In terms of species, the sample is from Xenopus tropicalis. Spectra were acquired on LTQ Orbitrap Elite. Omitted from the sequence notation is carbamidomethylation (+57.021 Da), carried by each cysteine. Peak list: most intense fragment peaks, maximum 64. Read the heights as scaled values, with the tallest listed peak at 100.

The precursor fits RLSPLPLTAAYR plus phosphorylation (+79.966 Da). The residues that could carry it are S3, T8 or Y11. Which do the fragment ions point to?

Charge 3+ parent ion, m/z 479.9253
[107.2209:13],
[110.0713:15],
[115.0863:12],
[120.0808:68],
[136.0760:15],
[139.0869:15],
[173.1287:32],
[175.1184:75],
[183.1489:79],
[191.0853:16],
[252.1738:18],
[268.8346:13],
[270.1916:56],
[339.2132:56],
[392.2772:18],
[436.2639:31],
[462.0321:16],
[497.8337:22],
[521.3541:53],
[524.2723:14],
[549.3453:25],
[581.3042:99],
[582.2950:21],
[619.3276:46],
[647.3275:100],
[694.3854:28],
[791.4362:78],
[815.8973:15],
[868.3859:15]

Site: S3. Peptide: RLS[Phospho]PLPLTAAYR. Putting the modification on S3 matches y(5) at 581.3042, b(5) at 647.3275 and y(7) at 791.4362; putting it on T8 does not. Supporting ion data: y(5) at 581.3042, b(5) at 647.3275 and y(7) at 791.4362. Fit: S3, not Y11.

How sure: very strong, 99%
Peaks accounted for: 175.1184 -> y(1), 581.3042 -> y(5), 694.3854 -> y(6), 791.4362 -> y(7), 270.1916 -> b(2), 647.3275 -> b(5), 339.2132 -> b(3)-98, 436.2639 -> b(4)-98, 549.3453 -> b(5)-98, 619.3276 -> a(5), 136.0760 -> Imm-Y